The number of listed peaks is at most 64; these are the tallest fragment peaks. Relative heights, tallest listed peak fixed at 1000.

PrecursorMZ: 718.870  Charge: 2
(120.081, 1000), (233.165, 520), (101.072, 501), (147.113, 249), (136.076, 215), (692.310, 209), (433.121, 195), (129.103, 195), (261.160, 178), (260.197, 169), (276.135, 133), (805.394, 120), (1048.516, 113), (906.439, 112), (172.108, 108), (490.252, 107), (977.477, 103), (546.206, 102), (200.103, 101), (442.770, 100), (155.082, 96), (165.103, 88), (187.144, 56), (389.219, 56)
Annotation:
101.07,imm(Q)
120.08,imm(F)
129.10,y1-H2O
147.11,y1
172.11,int(QA-CO)
200.10,int(QA)
233.17,a2
260.20,y2
261.16,b2
276.14,int(FQ)
389.22,b3
433.12,int(SDDD)
490.25,y4
692.31,y6
805.39,y7
906.44,y8
977.48,y9
1048.52,y10
Call: LFQAATLSDDDIK (0.99)
Modifications: none | Intensity explained: 86% | Bonds covered: 9 of 12

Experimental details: Protease: trypsin. Spectra were acquired on Q Exactive.